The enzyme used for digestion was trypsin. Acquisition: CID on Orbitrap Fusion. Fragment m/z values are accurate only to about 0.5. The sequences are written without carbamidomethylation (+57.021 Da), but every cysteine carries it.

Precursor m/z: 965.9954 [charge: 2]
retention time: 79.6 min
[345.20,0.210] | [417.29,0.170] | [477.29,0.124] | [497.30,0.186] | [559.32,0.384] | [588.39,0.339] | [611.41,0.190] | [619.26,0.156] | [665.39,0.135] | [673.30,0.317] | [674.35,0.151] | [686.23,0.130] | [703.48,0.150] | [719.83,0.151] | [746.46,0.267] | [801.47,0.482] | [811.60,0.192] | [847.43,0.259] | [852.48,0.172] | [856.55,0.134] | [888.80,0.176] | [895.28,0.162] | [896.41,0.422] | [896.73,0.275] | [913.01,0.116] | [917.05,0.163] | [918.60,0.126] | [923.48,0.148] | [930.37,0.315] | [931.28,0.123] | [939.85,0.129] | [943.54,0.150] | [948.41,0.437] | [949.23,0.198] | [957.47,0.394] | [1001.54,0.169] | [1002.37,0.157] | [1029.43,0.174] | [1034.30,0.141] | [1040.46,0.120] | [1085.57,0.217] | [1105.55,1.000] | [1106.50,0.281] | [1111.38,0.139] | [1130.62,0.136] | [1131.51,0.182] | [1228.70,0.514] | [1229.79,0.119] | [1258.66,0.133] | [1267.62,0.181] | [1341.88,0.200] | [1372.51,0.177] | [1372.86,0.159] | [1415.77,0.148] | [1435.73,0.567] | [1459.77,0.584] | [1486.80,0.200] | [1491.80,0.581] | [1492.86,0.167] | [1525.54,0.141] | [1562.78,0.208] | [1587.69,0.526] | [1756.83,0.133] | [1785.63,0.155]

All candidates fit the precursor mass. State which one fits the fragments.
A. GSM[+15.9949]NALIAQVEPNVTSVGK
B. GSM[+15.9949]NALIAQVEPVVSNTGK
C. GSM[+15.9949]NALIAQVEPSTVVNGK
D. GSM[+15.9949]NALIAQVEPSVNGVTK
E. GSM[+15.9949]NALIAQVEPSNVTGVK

Best fit: C
Match counts for b and y ions: 10 for A, 10 for B, 12 for C, 10 for D and 10 for E.

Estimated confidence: high, 99%
Annotation: y4 417.29 | y8 801.47 | y9 930.37 | y10 1029.43 | y12 1228.70 | y13 1341.88 | b5 477.29 | b7 703.48 | b10 1001.54 | b11 1130.62 | b14 1415.77 | b7-NH3 686.23 | a8 746.46 | a15 1486.80 | y9 isotope 931.28 | y12 isotope 1229.79